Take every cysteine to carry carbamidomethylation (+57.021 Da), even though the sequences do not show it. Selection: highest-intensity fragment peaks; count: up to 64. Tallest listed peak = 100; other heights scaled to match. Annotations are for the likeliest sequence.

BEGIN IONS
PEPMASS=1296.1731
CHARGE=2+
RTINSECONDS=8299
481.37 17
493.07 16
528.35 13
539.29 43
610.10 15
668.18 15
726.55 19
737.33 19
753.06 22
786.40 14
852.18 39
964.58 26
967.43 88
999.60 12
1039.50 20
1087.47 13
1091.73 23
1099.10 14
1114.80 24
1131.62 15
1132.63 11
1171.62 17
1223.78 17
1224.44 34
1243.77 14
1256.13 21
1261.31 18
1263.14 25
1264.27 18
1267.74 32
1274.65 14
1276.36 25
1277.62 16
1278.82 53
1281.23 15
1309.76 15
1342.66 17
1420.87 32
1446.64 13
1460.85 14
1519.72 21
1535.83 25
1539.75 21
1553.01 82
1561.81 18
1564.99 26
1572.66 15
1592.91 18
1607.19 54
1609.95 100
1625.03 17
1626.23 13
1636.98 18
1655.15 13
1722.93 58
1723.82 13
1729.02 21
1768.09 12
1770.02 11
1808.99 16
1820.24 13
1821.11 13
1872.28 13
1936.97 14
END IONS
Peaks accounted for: {"967.43": "y(9)", "1114.80": "y(10) +F", "1171.62": "y(11) +G", "1342.66": "y(13) +GN", "1553.01": "y(15) +PL", "1609.95": "y(16) +G", "1722.93": "y(17) +L", "1936.97": "y(19) +DV", "1039.50": "b(10)", "1420.87": "b(14)", "1625.03": "b(16) +GF", "1535.83": "y(15)-NH3", "1592.91": "y(16)-NH3", "539.29": "b(5)-NH3", "964.58": "b(9)-H2O", "1460.85": "b(15)-NH3", "528.35": "y(5) or a(5)", "1626.23": "b(16) isotope", "1723.82": "y(17) isotope"}
Peptide matches: {"QQGELVDVLGPLGNGFPVNEVQPGK": "high"}
Mods: none; Formula: C115H183N31O37; Monoisotopic mass: 2590.3391 Da; Error: -2.9 ppm; Explained intensity: 42%; Cleavages seen: 8 of 24; Source protein: Dihydroorotate dehydrogenase B (NAD(+)), electron transfer subunit (pyrK, P25983); Residues whose order the peaks leave open: Q1-V6, D7-V8, P11-L12, G13-N14, P17-K25

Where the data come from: Source organism: Bacillus subtilis subsp. subtilis str. 168. Proteolytic enzyme: trypsin. The method of fragmentation was CID. Fragment tolerance: 0.5 m/z.